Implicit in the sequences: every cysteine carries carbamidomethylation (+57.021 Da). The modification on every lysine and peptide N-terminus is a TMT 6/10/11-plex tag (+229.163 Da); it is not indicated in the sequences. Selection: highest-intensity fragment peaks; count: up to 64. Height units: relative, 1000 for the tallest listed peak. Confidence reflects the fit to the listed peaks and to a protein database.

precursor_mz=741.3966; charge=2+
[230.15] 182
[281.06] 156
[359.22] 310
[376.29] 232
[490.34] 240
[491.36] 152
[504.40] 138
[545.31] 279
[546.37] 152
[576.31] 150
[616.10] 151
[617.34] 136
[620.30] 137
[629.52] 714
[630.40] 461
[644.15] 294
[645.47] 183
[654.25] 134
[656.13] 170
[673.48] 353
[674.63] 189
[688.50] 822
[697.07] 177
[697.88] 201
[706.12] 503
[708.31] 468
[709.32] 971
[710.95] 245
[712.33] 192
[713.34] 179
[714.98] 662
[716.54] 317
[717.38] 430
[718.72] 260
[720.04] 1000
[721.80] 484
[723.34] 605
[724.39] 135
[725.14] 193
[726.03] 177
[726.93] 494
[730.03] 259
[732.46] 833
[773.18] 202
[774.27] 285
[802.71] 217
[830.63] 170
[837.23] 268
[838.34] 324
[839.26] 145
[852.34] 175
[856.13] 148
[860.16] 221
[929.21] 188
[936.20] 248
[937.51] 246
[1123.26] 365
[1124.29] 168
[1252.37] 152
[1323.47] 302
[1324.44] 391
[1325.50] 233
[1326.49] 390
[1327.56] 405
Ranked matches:
  DSLEYPDGK | 50%
  EWVESMGGK picked at isotope +1 | 20%
Different peptides fit this precursor.
Fragment matches for the first candidate: 376.29 = y(1), 545.31 = b(3), 645.47 = y(4), 732.46 = parent-H2O^2, 837.23 = b(5), 937.51 = y(6)

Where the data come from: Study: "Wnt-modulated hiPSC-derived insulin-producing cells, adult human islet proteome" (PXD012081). The specimen is from Homo sapiens. Conditions of this sample: run type: fraction series; material: hiPSC-derived pancreatic endocrine cells and adult pancreatic islets (mixed in TMT pool); extract: basic pH reversed-phase peptide fraction. Digestion was done with trypsin. Instrument and fragmentation method: Orbitrap Fusion, CID. Expect fragment mass errors of up to 0.5 m/z.